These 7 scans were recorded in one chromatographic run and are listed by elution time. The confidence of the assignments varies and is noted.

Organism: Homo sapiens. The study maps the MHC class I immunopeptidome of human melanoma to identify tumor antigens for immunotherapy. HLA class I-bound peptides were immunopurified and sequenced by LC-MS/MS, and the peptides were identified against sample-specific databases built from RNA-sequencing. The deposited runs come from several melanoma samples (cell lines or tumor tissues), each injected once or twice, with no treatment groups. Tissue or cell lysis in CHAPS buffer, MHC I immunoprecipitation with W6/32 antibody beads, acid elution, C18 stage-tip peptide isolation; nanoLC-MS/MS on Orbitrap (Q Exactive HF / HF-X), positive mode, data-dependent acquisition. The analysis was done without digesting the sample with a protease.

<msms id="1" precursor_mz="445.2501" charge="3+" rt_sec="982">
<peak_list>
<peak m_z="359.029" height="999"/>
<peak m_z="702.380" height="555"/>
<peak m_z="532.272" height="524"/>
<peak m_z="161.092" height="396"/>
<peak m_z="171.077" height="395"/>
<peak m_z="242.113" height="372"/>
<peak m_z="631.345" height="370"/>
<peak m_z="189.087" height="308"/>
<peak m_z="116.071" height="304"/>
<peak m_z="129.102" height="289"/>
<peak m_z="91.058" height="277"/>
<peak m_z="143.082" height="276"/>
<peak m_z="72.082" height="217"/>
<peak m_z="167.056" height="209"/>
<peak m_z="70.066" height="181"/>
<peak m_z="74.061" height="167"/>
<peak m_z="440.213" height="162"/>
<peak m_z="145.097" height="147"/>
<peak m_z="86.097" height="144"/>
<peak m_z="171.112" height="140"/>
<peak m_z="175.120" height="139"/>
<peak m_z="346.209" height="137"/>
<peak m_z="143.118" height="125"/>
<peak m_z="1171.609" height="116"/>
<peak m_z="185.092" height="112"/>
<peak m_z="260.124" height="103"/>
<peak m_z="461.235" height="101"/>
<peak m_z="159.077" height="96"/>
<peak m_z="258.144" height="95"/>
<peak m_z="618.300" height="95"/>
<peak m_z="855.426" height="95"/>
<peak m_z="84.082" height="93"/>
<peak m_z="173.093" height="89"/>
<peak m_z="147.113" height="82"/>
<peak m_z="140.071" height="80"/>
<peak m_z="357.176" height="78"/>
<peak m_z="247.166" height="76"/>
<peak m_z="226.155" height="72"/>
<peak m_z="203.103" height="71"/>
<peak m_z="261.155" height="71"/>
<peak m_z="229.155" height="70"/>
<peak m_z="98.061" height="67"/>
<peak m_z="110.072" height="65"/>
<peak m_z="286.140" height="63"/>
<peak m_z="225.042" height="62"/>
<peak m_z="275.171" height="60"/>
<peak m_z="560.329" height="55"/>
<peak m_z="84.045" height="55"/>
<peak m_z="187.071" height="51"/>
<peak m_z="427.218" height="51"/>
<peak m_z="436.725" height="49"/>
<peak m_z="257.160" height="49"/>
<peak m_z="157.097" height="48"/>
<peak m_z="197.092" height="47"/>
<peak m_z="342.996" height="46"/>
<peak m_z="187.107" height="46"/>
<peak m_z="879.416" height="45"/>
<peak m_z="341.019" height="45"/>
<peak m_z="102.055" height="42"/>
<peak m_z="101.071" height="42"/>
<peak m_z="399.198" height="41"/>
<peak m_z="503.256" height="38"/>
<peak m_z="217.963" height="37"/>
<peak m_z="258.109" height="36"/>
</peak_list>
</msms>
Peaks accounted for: none made
Best match: no peptide assigned

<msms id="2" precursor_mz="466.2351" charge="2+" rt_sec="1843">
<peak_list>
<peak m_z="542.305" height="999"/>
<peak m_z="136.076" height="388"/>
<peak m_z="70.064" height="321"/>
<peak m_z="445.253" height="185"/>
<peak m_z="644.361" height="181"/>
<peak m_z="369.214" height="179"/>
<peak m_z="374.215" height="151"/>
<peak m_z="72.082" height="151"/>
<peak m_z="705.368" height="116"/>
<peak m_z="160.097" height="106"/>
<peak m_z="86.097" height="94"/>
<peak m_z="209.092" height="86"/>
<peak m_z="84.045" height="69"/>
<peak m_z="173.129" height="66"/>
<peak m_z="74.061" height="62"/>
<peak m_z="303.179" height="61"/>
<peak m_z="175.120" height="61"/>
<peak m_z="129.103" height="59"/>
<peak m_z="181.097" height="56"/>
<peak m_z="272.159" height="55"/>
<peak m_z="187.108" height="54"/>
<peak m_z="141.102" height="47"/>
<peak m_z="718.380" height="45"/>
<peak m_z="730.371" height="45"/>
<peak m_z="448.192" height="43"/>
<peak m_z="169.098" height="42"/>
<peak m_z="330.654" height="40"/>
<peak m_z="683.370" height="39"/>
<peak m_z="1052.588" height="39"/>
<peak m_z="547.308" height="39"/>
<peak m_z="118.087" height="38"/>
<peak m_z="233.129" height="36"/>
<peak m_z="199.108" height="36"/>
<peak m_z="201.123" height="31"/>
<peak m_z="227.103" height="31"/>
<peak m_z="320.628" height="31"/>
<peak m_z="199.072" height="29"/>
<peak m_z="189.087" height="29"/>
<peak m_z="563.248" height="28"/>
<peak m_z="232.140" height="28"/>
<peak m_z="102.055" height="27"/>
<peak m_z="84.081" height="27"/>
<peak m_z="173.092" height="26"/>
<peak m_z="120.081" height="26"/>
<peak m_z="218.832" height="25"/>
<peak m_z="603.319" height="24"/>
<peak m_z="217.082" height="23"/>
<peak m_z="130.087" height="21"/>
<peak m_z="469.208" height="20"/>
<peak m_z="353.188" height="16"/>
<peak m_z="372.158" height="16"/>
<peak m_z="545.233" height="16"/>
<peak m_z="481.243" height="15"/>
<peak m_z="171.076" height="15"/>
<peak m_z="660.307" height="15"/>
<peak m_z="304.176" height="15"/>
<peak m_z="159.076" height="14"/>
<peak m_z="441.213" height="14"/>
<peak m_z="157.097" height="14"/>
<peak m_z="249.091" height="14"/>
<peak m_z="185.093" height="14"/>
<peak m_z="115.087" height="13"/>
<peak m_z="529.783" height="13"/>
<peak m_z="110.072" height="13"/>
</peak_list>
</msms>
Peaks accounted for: 70.064: imm. P, 84.045: imm. E-H2O, 102.055: a1, 136.076: imm. Y, 141.102: int. PA-CO, 169.098: int. PA, 175.120: y1, 199.108: a2, 209.092: b2-H2O, 227.103: b2, 232.140: y2, 303.179: y3, 353.188: y7++, 372.158: b3-H2O, 374.215: y4, 445.253: y5, 469.208: b4-H2O, 542.305: y6, 705.368: y7
Best match: EPYPAAAGR
Estimated probability: 0.98

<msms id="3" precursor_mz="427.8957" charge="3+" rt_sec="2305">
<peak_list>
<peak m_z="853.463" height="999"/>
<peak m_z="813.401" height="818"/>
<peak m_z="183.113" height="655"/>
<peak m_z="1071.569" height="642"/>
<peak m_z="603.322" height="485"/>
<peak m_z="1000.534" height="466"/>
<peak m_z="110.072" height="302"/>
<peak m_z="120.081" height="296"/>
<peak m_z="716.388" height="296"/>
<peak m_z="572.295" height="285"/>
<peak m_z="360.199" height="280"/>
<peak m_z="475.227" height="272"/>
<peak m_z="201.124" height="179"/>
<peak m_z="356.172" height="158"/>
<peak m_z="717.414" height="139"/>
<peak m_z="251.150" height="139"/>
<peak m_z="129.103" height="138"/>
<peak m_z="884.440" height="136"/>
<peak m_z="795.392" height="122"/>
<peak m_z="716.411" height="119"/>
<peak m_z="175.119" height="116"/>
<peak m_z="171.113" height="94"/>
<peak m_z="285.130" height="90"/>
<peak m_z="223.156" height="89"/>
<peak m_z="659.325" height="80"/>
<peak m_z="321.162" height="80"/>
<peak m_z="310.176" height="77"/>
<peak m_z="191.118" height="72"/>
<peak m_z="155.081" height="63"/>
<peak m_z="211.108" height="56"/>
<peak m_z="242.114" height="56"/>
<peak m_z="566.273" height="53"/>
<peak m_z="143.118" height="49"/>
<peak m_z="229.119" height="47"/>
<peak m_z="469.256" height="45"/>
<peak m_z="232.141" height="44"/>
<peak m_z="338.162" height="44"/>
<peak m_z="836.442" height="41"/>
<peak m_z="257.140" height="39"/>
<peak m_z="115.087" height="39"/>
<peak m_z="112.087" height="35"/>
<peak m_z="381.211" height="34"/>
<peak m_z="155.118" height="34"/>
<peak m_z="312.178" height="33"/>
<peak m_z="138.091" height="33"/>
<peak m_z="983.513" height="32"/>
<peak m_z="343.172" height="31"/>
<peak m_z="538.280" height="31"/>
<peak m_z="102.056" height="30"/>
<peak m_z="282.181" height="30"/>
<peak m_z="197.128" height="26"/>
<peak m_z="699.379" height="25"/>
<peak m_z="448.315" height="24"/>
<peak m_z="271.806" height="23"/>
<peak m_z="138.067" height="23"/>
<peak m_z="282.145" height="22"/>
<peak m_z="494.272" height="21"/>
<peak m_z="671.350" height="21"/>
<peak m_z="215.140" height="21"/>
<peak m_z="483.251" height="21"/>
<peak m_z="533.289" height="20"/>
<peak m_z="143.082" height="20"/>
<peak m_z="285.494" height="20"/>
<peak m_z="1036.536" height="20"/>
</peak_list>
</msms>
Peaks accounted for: none made
Best match: no reliable match

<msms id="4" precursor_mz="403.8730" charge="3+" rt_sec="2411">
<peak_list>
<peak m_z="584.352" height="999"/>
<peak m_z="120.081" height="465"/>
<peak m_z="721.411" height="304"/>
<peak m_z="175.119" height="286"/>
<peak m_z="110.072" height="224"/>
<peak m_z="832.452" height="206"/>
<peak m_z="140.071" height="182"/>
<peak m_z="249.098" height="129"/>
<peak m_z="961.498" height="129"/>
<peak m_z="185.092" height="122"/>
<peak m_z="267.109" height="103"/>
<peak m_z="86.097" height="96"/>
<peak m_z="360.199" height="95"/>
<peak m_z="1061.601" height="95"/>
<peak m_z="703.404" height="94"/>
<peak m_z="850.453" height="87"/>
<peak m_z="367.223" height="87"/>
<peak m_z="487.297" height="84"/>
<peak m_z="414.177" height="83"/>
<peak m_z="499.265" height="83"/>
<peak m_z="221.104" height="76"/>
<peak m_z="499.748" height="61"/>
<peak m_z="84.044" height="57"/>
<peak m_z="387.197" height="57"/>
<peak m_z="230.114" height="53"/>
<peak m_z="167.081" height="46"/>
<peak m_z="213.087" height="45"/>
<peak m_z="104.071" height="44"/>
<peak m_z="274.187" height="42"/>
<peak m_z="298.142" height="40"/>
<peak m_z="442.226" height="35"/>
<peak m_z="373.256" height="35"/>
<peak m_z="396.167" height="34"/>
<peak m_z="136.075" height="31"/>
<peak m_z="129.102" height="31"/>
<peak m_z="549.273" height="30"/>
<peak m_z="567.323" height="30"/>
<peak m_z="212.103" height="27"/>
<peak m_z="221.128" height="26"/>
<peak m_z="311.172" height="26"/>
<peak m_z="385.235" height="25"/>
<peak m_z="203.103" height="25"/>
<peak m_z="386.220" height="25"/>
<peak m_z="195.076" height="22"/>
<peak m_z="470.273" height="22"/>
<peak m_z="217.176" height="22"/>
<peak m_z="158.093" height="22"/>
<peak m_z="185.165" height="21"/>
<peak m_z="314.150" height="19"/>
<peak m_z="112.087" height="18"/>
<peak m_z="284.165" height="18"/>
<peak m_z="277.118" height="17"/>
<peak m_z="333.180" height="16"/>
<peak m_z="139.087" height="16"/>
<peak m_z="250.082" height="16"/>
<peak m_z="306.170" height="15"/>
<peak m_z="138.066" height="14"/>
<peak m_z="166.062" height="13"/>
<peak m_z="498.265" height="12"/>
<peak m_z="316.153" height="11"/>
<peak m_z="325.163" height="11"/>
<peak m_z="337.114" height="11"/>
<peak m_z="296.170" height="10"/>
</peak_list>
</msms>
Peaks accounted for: none made
Best match: no peptide assigned

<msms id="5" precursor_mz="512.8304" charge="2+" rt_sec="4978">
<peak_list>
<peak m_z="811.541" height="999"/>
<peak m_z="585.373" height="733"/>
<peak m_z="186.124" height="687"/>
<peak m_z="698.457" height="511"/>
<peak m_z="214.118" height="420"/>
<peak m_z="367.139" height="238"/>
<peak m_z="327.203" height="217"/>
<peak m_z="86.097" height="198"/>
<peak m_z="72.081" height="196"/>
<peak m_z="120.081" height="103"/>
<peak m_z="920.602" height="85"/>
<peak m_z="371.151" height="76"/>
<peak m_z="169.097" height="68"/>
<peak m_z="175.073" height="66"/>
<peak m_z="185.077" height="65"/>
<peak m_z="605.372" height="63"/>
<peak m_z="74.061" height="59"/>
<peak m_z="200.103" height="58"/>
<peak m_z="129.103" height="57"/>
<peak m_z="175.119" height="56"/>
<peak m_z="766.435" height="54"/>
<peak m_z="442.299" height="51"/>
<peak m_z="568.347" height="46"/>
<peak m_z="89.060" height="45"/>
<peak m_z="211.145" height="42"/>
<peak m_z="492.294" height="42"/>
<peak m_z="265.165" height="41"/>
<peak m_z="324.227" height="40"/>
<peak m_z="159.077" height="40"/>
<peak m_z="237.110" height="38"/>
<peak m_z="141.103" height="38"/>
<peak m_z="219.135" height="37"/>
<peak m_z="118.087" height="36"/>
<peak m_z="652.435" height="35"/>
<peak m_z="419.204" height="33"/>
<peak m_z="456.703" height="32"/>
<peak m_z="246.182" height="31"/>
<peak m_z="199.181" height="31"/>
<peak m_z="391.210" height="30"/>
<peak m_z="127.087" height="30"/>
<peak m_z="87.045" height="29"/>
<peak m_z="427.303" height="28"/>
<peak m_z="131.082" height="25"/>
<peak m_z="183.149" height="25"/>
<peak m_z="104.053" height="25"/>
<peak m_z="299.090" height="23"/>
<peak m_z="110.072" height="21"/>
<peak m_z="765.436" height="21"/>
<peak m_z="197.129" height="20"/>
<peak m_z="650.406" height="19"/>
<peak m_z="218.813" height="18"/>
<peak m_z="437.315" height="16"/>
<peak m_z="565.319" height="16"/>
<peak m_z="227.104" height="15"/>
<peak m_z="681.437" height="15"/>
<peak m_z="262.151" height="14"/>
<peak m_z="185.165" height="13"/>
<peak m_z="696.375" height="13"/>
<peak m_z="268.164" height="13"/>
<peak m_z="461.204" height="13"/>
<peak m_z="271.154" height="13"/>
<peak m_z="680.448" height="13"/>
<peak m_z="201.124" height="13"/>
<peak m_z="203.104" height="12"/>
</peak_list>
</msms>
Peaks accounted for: 72.081: imm. V, 86.097: imm. L/I, 175.119: y1, 183.149: int. LP-CO, 186.124: a2, 201.124: int. IS, 211.145: int. LP, 214.118: b2, 262.151: y2, 324.227: int. ILP, 327.203: b3, 437.315: int. ILPL, 568.347: y5-NH3, 585.373: y5, 680.448: y6-H2O, 698.457: y6, 811.541: y7
Best match: NVILPLISR
Estimated probability: 0.80

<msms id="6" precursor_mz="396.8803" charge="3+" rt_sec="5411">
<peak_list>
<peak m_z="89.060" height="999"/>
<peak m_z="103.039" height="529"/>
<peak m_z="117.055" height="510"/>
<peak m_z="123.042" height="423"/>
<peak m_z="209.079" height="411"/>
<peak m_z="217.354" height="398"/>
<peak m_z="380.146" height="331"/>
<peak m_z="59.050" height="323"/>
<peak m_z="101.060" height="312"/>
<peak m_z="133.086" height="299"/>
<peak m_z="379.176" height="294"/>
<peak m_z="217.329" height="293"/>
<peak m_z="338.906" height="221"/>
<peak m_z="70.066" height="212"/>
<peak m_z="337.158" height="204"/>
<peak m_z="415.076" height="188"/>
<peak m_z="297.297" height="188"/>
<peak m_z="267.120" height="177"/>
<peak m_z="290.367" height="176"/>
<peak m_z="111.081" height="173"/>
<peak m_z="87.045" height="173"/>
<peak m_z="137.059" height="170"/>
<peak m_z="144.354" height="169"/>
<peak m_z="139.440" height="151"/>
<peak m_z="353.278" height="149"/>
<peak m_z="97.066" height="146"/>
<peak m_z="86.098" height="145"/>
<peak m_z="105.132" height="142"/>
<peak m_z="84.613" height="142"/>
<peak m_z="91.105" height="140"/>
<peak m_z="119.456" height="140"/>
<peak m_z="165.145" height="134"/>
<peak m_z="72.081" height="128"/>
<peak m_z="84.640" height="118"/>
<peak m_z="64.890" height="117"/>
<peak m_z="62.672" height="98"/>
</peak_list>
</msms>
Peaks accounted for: none made
Best match: no peptide assigned

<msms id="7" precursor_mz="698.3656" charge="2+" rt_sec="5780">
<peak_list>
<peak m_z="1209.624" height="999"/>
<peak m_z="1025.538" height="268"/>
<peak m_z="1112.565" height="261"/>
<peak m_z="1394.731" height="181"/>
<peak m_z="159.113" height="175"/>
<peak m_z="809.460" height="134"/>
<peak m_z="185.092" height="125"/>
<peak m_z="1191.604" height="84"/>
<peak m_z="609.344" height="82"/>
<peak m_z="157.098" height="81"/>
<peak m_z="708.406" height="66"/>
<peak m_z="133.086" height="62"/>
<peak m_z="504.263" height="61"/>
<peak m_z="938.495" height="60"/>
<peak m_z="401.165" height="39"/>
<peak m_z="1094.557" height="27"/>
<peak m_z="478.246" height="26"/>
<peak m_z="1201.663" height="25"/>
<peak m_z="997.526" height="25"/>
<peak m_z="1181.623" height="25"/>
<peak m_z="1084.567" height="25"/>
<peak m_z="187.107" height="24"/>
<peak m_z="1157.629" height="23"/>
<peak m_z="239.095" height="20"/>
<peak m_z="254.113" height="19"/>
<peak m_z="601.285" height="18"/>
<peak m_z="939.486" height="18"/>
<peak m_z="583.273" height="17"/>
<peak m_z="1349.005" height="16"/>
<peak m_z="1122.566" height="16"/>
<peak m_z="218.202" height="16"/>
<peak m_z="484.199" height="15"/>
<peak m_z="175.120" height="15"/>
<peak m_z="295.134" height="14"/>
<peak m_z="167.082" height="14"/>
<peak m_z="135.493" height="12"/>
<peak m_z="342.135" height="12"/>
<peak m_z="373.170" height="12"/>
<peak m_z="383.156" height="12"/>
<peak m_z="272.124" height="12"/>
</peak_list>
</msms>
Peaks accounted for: none made
Best match: no peptide assigned